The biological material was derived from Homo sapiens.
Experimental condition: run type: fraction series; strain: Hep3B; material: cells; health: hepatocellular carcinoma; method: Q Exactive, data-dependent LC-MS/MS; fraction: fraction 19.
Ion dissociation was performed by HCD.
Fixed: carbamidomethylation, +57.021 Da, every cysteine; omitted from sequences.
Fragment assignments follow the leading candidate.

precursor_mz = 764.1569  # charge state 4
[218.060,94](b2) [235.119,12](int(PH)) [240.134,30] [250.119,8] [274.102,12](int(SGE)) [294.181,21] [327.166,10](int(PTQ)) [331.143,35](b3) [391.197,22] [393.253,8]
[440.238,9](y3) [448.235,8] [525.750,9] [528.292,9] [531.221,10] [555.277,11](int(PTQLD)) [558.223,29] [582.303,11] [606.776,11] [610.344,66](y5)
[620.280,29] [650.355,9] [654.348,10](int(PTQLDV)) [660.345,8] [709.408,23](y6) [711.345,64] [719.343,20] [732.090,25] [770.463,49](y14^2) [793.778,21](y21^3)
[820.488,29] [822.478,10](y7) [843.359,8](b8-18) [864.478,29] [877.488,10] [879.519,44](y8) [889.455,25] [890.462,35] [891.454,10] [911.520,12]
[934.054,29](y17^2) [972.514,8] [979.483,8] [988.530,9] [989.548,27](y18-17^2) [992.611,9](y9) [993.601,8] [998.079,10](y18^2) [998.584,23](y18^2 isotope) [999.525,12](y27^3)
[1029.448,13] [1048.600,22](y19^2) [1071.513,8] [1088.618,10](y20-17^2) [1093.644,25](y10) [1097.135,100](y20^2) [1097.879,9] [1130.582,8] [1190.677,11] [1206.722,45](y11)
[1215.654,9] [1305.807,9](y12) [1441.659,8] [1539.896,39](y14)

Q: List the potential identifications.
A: GCIASGEWPTQLDVPHVITLGLVGLQHR (99%)

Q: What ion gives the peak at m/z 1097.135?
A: The peak at m/z 1097.135 is y20^2: the last 20 residues (PTQLDVPHVITLGLVGLQHR), charge 2+.